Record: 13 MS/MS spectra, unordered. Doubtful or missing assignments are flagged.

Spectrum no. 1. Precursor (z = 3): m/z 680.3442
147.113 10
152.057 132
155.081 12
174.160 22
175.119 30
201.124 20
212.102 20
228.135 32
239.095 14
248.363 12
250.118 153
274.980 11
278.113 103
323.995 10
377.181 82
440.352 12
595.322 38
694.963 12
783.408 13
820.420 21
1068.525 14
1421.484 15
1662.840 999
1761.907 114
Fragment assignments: y1 175.119, y5 595.322, y14 1662.840, y15 1761.907, b2 278.113, b3 377.181, a2 250.118, internal VT 201.124
Best hit: NYVPVTREELQDYVSAR
ID confidence: probable, 90%
Other possibilities: none found

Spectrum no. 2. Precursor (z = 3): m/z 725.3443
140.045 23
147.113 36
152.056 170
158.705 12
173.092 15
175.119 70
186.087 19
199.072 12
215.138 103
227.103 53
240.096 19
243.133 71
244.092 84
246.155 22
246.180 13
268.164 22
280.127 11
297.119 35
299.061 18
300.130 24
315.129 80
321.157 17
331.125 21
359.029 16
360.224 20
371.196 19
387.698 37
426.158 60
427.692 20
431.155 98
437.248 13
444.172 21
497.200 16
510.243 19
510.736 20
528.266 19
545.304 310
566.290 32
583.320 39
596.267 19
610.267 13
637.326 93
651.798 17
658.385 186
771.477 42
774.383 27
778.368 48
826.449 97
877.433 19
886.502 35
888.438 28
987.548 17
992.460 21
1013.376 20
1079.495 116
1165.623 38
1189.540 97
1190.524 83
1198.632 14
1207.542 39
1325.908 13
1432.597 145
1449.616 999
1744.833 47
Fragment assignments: y1 147.113, y2 246.180, y3 360.224, y5 545.304, y6 658.385, y7 771.477, y8 886.502, y9 987.548, b3 315.129, b4 444.172, b3-H2O 297.119, b4-H2O 426.158, b5-H2O 497.200, a2 173.092, internal GQN 300.130, internal DQS 331.125
Best hit: EANEAIDQSNDTDLLGQNVK
ID confidence: secure, 99%
Other possibilities: none found

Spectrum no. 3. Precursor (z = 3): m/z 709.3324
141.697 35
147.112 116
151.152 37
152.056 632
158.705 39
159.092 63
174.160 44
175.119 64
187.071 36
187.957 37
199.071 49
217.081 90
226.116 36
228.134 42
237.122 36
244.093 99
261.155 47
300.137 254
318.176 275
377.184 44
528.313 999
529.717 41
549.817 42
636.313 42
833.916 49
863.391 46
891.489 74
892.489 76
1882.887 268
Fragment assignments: y1 147.112, y2 261.155, y3 318.176, y5 528.313, y8 891.489, y14 2+ 833.916, y16 1882.887, b3 244.093, internal GE 187.071, internal ES-H2O 199.071, internal ES 217.081, y8 isotope 892.489
Best hit: GGESEDNYHFVTYVPIGNK
ID confidence: probable, 90%
Other possibilities: none found

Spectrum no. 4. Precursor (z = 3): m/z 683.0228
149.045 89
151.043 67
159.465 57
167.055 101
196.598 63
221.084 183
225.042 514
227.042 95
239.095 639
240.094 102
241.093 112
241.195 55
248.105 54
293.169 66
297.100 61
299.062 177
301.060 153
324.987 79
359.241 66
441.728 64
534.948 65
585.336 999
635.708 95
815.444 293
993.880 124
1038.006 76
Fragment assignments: y3 359.241, y5 585.336, y5 2+ 293.169, y7 815.444
Best hit: INSPAIADVTSYMVPEALR
ID confidence: uncertain, 60%
Other possibilities: none found

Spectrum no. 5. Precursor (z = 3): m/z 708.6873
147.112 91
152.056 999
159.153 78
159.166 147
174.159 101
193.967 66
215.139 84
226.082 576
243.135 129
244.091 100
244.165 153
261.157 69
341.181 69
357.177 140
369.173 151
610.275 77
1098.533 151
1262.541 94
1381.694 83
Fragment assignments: y1 147.112, y2 244.165, y10 1098.533, y13 1381.694, b2 244.091, b3 357.177, y3-NH3 341.181, b2-H2O 226.082
Best hit: [+42.0106]-SNLPTSTPVSPSNLAEENPK
ID confidence: probable, 90%
Other possibilities: none found

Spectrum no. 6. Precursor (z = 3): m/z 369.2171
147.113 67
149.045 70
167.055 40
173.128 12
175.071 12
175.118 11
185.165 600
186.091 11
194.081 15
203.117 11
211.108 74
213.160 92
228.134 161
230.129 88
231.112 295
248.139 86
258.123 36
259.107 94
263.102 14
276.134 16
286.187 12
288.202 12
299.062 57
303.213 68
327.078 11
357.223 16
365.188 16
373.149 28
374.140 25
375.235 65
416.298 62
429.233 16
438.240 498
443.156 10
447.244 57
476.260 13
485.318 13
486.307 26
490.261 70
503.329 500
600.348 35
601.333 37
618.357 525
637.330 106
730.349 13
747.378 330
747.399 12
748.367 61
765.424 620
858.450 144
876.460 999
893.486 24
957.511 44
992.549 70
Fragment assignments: y1 147.113, y2 303.213, y3 416.298, y4 503.329, y5 618.357, y6 765.424, y7 893.486, y7 2+ 447.244, y8 992.549, b2 213.160, y2-NH3 286.187, y4-H2O 485.318, y4-NH3 486.307, y5-H2O 600.348, y5-NH3 601.333, y7-NH3 876.460, y7-H2O 2+ 438.240, a2 185.165, internal VQ 228.134, internal QF-CO 248.139, internal FD 263.102, internal QF 276.134, internal SLR 357.223
Best hit: LVQFDSLRK
ID confidence: secure, 99%
Other possibilities: none found

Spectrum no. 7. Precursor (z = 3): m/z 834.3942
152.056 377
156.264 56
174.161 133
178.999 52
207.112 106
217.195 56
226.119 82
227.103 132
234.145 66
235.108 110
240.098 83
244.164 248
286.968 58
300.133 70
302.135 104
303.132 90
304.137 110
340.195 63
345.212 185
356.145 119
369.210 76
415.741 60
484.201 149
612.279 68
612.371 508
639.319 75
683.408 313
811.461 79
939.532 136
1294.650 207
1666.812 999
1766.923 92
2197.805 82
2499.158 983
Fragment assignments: y2 244.164, y3 345.212, y6 612.371, y7 683.408, y8 811.461, y9 939.532, y12 1294.650, b2 235.108, y12-NH3 2+ 639.319, a2 207.112, internal EPE 356.145, internal PVAT 369.210, internal PEEQ 484.201
Best hit: SFSQELGVDDEPEEQQAPVATPK
ID confidence: probable, 90%
Other possibilities: none found

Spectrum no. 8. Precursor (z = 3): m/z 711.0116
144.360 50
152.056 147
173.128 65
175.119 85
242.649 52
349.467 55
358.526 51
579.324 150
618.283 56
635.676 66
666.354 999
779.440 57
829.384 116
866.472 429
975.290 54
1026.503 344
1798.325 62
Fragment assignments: y1 175.119, y4 579.324, y5 666.354, y6 779.440, y7 866.472, y8 1026.503
Best hit: ITC[+57.0215]PLDEYLC[+57.0215]SISYLQR
ID confidence: probable, 90%
Other possibilities: none found

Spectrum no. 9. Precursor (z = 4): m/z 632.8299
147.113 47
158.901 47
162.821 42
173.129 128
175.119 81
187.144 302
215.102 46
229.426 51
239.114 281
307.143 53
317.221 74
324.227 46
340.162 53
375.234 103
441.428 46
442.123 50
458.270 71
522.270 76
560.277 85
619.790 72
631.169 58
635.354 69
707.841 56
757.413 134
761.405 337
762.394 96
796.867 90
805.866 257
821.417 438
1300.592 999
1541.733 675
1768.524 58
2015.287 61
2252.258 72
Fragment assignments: y1 147.113, y3 317.221, y7 761.405, b11 1300.592, b13 1541.733, a2 187.144
Best hit: TLNDRHDYGLDLQLLSIDEGIK
ID confidence: probable, 90%
Other possibilities: none found

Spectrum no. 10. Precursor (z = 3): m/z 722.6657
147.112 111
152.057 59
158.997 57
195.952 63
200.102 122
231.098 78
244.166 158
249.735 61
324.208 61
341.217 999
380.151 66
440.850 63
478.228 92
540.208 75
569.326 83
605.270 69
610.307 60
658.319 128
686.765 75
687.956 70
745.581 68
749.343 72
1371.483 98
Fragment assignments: y1 147.112, y2 244.166, y3 341.217, y5 569.326, b2 200.102, b14 1371.483, b6-NH3 540.208
Best hit: AQEGGNPDAADDDDIIVEPPK
ID confidence: probable, 90%
Other possibilities: none found

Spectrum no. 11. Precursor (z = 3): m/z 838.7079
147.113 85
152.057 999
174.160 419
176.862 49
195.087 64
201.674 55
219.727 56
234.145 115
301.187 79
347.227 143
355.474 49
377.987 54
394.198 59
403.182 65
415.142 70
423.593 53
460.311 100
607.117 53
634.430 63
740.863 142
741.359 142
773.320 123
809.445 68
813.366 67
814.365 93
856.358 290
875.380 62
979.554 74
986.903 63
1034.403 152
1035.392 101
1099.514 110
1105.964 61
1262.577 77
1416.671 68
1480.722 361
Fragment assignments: y1 147.113, y2 234.145, y3 347.227, y4 460.311, y7 809.445, y9 979.554, y14 1480.722, y14 2+ 740.863, b2 195.087, b7 773.320, b9 1034.403, b8-H2O 856.358, internal SDVT 403.182, y14 2+ isotope 741.359
Best hit: HGYNSDVTC[+57.0215]PSDDSGLDYAILSK
ID confidence: probable, 90%
Other possibilities: none found

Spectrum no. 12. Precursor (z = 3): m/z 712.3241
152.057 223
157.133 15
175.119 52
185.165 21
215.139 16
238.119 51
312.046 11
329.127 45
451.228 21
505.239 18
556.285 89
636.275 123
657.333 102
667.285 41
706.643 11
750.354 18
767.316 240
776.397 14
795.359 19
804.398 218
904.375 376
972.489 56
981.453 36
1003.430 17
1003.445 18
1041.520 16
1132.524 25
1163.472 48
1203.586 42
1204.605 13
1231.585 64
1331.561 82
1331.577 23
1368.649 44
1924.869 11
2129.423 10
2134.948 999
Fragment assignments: y1 175.119, y4 505.239, y5 636.275, y6 767.316, y7 904.375, y8 1003.445, y9 1163.472, y11 1331.561, b5 556.285, b6 657.333, b7 804.398, b8 2+ 451.228, b9 972.489, b10 1132.524, b11 1231.585, b12 1368.649, b13 2+ 750.354, a11 1203.586, prec-NH3 3+ 706.643, prec 2134.948, internal PAC[+57.0215] 329.127
Best hit: RANVDTFPAC[+57.0215]VHMMSNER
ID confidence: secure, 99%
Other possibilities: none found

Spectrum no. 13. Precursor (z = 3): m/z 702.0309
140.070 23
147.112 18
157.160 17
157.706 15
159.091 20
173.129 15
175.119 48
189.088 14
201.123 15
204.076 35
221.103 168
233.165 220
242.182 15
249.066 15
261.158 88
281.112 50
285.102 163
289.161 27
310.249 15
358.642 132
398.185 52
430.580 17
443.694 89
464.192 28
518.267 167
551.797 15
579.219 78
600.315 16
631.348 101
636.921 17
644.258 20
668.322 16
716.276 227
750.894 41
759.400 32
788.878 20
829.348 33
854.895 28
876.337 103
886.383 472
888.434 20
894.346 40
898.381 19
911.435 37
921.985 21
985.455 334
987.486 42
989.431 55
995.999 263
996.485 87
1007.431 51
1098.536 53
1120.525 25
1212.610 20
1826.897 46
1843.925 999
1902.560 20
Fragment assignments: y1 175.119, y3 289.161, y5 518.267, y6 631.348, y16 1843.925, y17 2+ 995.999, b2 261.158, b9 2+ 551.797, y16-NH3 1826.897, y17-NH3 2+ 987.486, a2 233.165
Best hit: IFSQEIRDINEQITQGGR
ID confidence: probable, 90%
Other possibilities: none found

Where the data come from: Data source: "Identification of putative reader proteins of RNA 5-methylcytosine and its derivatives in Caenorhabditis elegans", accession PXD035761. Taxonomy: Caenorhabditis elegans. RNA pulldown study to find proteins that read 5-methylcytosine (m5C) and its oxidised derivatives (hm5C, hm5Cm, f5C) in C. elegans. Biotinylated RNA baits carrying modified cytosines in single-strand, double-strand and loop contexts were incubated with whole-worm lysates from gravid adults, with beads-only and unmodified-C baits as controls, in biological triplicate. The peptides come from proteins digested with trypsin. Acquisition instrument: Q Exactive. Peaks come from MaxQuant's processed lists, in which most multiply charged fragments are given as 1+.